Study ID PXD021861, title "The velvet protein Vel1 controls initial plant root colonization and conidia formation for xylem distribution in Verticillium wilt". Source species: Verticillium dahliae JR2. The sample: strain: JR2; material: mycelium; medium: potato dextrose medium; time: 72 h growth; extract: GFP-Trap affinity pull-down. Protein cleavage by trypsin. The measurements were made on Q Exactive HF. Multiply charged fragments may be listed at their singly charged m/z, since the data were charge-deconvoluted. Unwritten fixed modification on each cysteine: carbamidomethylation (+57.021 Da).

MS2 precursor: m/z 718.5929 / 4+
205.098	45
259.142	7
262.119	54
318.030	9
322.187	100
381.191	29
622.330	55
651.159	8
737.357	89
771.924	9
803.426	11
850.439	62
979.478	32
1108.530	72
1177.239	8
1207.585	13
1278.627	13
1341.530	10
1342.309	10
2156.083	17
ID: GFGFVNFTTHEAASQAVEELNGKDFR
Match confidence: low
Alternatives: none close
Neutral mass: 2870.342 Da
Fragment annotation:
322.187	y2+
1108.530	b10+
622.330	y5+
262.119	b3+
205.098	b2+